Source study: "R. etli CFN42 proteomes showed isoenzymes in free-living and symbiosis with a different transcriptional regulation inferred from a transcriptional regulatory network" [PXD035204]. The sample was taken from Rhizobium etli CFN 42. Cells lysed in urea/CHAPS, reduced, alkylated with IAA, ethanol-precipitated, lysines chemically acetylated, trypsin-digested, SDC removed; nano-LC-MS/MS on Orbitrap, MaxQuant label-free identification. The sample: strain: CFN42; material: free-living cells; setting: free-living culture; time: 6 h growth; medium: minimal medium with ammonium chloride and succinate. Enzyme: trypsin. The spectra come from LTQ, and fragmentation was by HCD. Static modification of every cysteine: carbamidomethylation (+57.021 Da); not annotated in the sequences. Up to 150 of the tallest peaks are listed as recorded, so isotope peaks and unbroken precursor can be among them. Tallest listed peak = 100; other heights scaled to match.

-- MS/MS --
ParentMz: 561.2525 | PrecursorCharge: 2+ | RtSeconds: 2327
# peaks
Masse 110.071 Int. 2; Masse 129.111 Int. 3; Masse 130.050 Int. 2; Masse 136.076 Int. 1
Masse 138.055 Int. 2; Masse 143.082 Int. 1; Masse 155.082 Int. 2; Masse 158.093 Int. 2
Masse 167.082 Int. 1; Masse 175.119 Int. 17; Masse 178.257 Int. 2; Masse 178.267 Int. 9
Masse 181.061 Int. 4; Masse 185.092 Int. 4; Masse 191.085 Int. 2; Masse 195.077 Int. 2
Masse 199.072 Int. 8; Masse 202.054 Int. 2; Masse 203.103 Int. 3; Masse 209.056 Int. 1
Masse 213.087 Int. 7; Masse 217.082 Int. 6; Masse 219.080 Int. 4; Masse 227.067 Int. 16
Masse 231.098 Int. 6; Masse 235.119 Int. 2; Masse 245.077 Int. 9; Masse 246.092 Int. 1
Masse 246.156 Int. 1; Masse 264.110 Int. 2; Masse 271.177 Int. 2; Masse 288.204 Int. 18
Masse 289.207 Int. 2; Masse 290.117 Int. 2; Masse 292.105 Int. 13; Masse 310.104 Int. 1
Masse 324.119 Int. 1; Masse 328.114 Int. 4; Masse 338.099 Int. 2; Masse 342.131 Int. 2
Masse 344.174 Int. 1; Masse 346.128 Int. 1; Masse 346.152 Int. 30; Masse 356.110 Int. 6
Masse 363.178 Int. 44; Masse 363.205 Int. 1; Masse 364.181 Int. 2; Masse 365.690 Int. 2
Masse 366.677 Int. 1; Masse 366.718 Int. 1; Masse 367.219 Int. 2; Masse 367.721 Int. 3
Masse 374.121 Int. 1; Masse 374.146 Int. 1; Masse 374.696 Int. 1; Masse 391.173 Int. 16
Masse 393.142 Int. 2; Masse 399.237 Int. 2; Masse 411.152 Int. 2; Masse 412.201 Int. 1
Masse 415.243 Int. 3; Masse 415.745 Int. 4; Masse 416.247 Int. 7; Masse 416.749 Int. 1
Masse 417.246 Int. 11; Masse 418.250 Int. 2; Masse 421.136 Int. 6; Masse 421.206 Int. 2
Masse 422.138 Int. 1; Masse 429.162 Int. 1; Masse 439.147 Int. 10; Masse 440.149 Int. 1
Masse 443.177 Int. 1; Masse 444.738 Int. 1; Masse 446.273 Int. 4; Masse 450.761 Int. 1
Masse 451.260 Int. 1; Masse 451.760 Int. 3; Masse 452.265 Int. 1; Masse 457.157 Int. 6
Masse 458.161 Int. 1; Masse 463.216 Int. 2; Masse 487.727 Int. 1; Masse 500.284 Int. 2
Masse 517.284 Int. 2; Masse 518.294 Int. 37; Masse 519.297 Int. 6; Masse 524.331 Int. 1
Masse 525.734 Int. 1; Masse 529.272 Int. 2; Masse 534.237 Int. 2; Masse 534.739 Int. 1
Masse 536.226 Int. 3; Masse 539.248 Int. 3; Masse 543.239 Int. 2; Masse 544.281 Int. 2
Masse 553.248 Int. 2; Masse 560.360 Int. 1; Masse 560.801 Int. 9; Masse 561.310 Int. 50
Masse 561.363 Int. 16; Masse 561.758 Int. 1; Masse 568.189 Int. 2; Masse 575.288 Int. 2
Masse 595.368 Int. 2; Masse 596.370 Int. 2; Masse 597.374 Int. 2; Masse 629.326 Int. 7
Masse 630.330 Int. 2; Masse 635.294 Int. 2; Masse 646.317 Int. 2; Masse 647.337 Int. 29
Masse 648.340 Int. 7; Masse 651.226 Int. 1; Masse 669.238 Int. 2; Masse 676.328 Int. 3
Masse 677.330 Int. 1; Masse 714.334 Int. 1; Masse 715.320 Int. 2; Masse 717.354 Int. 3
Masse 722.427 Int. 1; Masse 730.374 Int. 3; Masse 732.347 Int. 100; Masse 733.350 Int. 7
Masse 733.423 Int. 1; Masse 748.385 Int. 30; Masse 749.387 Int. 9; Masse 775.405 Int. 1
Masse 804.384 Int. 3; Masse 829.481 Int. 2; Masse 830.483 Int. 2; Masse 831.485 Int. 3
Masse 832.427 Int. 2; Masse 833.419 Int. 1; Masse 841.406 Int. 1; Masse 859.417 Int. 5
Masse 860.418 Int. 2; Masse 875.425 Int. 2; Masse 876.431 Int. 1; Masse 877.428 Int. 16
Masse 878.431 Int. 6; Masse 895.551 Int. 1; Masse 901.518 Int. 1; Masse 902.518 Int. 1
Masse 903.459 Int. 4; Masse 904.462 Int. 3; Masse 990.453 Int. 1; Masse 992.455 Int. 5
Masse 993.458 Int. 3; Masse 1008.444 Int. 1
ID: EDETETEIR
Probability correct: 0.99
Formula: C44H72N12O22
Precursor mass error: +1.8 ppm
Intensity explained: 35%
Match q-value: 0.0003
Protein's organism: Rhizobium etli
Measured neutral mass: 1120.490 Da
Residues the ladder does not order: none
Peaks accounted for: 158.093 (y(1)-NH3); 175.119 (y(1)); 217.082 (a(2)); 227.067 (b(2)-H2O); 245.077 (b(2)); 271.177 (y(2)-NH3); 288.204 (y(2)); 289.207 (y(2) iso1); 346.128 (a(3)); 356.110 (b(3)-H2O); 365.690 (y(6)-H2O++); 374.121 (b(3)); 374.696 (y(6)++); 399.237 (y(3)-H2O); 417.246 (y(3)); 418.250 (y(3) iso1); 457.157 (b(4)-H2O); 458.161 (b(4)-H2O iso1); 487.727 (y(8)-H2O++); 500.284 (y(4)-H2O); 518.294 (y(4)); 519.297 (y(4) iso1); 629.326 (y(5)-H2O); 630.330 (y(5)-H2O iso1); 647.337 (y(5)); 648.340 (y(5) iso1); 730.374 (y(6)-H2O); 748.385 (y(6)); 749.387 (y(6) iso1); 859.417 (y(7)-H2O); 860.418 (y(7)-H2O iso1); 877.428 (y(7)); 878.431 (y(7) iso1); 992.455 (y(8)); 993.458 (y(8) iso1)